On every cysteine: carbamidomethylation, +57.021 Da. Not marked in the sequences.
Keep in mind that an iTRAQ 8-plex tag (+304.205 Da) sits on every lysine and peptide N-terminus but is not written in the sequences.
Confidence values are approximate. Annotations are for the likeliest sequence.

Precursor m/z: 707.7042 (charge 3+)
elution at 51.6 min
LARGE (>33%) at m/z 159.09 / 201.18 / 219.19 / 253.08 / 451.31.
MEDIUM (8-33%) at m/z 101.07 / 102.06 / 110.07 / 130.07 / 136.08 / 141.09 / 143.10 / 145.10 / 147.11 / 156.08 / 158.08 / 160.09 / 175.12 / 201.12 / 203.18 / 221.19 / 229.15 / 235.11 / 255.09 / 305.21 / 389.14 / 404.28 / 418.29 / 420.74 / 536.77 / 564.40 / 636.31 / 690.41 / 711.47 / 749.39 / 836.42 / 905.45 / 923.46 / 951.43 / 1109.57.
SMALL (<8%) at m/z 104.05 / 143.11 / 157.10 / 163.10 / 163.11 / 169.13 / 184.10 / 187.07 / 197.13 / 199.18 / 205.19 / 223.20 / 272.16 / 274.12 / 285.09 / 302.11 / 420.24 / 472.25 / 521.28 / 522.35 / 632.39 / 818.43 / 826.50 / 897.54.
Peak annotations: 451.31 y1 | 159.09 imm W | 636.31 b3 | 564.40 y2 | 905.45 b6-H2O | 749.39 b4 | 836.42 b5 | 923.46 b6 | 389.14 SWD internal | 711.47 y3 | 521.28 b2 | 826.50 y4 | 897.54 y5
Ranked matches:
  TDDISSWDADFLK - 99%
Modifications: only the fixed ones; Elemental formula: C81[13C]14H145N21[15N]2O31; Theoretical neutral mass: 2120.0887 Da; Intensity explained: 32%; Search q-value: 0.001; Protein match: S-phase kinase-associated protein 1 (C7M84_010148, A0A423T4X7); Protein positions: 84-96

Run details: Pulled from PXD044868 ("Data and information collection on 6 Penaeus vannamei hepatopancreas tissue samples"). Biological source: Penaeus vannamei. Recorded for this sample: material: hepatopancreas; treatment: white spot syndrome virus infection; time: 12 h post infection. Protein cleavage by trypsin. Instrument | Q Exactive HF.